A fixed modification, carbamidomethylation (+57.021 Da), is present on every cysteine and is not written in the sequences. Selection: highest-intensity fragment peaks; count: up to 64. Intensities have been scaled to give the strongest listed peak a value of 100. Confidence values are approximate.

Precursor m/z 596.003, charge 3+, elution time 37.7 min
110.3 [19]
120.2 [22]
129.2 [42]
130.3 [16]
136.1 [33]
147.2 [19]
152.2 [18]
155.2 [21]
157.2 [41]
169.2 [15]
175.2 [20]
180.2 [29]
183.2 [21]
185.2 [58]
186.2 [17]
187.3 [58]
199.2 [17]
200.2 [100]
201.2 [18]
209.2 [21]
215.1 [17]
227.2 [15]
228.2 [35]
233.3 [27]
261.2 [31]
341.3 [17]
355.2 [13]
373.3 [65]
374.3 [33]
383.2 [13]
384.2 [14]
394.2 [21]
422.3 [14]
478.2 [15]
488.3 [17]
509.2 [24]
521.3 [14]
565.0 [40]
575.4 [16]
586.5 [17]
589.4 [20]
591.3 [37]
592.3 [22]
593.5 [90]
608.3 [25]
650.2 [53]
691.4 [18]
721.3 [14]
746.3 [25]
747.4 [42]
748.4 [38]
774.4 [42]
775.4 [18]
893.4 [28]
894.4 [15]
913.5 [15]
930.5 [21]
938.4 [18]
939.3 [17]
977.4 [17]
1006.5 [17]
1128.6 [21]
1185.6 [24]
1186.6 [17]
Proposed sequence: NILM(+15.99)IGPTGVGKTEIAR [99%]
Elemental formula: C77H136N22O24S
Matched intensity: 36%
Bonds covered: 9 of 16
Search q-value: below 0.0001
From protein: ATP-dependent protease ATPase subunit HslU (hslU, P0A6H6)
Precursor neutral mass: 1784.987 Da
Identified fragments: 157.2 y1-H2O, 175.2 y1, 180.2 y3 2+, 200.2 a2, 228.2 b2, 341.3 b3 or y3-H2O, 488.3 y4 or b4, 565.0 y11 2+, 589.4 y5, 593.5 y12 2+, 650.2 y13 2+ or b13 2+, 774.4 y7, 775.4 y7 isotope, 913.5 b9, 930.5 y9, 1128.6 y11, 1185.6 y12, 1186.6 y12 isotope

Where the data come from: Material from Escherichia coli was analysed. Recorded for this sample: material: cell pellet; medium: Mueller-Hinton II broth; time: overnight culture. The peptides come from proteins digested with trypsin. Precursors were fragmented using HCD; instrument: Orbitrap Fusion Lumos. Low-resolution MS/MS; allow 0.5 m/z on fragment masses.